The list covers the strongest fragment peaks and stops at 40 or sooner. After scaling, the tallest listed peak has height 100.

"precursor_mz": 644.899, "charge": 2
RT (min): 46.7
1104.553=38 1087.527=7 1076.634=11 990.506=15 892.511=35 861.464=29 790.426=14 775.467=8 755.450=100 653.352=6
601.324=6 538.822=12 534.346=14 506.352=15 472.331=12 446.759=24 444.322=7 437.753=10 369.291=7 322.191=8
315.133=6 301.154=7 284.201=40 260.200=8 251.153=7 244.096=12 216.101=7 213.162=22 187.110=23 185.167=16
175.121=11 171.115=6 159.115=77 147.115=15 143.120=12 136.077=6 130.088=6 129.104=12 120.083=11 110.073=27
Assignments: 175.121 -> y1+ +R, 472.331 -> y4+ +IIA, 755.450 -> y7+ +PAD, 892.511 -> y8+ +H, 446.759 -> y8++, 1076.634 -> y10+ +AI, 538.822 -> y10++, 213.162 -> b2+ +LV, 284.201 -> b3+ +A, 534.346 -> b5+ +IH, 437.753 -> y8-H2O++, 185.167 -> a2+, 506.352 -> a5+, 143.120 -> VA-CO internal, 171.115 -> VA internal, 251.153 -> IH internal, 322.191 -> AIH internal, 110.073 -> Imm-H
Assignment: LVAIHPADIIAR
Confidence in the match: 99%
Alternatives: none in contention
Chemical formula: C59H101N17O15
Theoretical neutral mass: 1287.7663 Da
Share of listed intensity explained: 54%
Precursor neutral mass: 1287.783 Da

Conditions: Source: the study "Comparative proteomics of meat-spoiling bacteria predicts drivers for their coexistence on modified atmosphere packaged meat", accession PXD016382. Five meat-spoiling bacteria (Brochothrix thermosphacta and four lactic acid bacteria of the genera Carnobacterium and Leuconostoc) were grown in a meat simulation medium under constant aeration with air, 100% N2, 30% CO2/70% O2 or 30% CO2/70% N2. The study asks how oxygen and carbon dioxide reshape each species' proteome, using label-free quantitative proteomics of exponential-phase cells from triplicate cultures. Sample conditions: material: bacterial cells; medium: meat simulation medium; time: exponential growth phase. Peptides were produced with trypsin as the protease. The mass spectrometer used was Q Exactive HF-X, with HCD as the fragmentation method.